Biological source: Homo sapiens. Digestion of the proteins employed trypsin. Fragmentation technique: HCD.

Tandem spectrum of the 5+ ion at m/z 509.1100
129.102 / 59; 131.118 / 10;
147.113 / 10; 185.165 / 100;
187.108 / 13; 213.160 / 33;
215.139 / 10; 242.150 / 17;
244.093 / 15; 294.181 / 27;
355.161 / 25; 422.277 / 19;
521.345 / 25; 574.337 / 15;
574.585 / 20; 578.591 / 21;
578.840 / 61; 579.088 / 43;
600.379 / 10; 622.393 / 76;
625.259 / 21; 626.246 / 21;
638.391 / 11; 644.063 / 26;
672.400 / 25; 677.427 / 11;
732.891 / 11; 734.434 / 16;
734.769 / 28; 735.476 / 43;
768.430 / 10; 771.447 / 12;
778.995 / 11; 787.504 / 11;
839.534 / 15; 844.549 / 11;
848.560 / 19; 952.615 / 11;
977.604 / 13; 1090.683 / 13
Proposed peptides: {"VLQGDVNEIQKVKLEILTVKFK": "90%"}
Mods: none | Calculated mass: 2540.4942 Da | Precursor mass error: +7.6 ppm | Intensity explained: 60% | Source protein: Beta-1,3-galactosyl-O-glycosyl-glycoprotein beta-1,6-N-acetylglucosaminyltransferase (GCNT1, Q02742) | Residues: 62-83 | Species: Homo sapiens | Precursor neutral mass: 2540.514 Da
Ion assignments:
* 129.102 = y_1-H2O
* 147.113 = y_1
* 185.165 = a_2
* 213.160 = b_2
* 215.139 = internal-LT
* 242.150 = internal-LQ
* 244.093 = internal-NE
* 294.181 = y_2
* 422.277 = y_3
* 521.345 = y_4
* 622.393 = y_5
* 644.063 = y_16^3
* 734.434 = y_19^3
* 734.769 = y_19^3+i
* 735.476 = y_6
* 778.995 = y_13-NH3^2
* 787.504 = y_13^2
* 848.560 = y_7
* 977.604 = y_8
* 1090.683 = y_9